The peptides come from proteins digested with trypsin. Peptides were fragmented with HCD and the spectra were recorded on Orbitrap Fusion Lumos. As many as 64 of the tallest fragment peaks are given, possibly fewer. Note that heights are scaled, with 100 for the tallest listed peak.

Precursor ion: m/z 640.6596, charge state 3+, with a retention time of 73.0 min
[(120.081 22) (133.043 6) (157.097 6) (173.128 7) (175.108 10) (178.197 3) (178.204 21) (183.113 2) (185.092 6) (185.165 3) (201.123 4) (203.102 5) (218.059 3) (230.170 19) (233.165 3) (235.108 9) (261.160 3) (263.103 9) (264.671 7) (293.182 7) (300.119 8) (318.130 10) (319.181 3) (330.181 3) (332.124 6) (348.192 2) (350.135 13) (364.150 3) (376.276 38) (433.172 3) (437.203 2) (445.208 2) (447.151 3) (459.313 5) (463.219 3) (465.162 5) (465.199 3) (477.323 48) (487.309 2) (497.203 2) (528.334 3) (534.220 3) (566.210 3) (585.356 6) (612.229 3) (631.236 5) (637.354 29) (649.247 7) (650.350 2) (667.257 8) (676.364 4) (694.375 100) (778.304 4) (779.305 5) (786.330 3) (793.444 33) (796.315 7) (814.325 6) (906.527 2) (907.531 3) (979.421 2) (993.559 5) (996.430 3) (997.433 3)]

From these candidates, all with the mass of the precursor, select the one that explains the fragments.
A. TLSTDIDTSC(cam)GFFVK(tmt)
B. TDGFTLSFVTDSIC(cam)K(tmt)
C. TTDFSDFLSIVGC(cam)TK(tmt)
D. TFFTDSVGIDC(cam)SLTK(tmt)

Candidate C: TTDFSDFLSIVGC(cam)TK(tmt). Per candidate, the matched b and y ions number 1 for A, 1 for B, 13 for C and 2 for D.

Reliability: 99%
Fragment annotation: 376.276 y1 +K(tmt) | 477.323 y2 +T | 637.354 y3 +C(cam) | 319.181 y3++ | 694.375 y4 +G | 793.444 y5 +V | 906.527 y6 +I | 993.559 y7 +S | 203.102 b2 +TT | 318.130 b3 +D | 465.199 b4 +F | 667.257 b6 +SD | 814.325 b7 +F | 459.313 y2-H2O | 676.364 y4-H2O | 185.092 b2-H2O | 300.119 b3-H2O | 534.220 b5-H2O | 649.247 b6-H2O | 796.315 b7-H2O | 996.430 b9-H2O | 175.108 a2 | 437.203 a4 | 786.330 a7 | 157.097 int VG | 173.128 int LS-CO | 183.113 int LS-H2O | 201.123 int LS | 218.059 int GC(cam) | 233.165 int FL-CO | 235.108 int FS | 261.160 int FL | 263.103 int DF | 330.181 int FLS-H2O | 332.124 int DFS-H2O | 348.192 int FLS | 350.135 int DFS | 364.150 int TDF | 463.219 int SDFL | 465.162 int DFSD | 497.203 int FSDF | 120.081 F immonium | 133.043 C(cam) immonium | 230.170 whole tag | 907.531 y6 M+1 | 997.433 b9-H2O M+1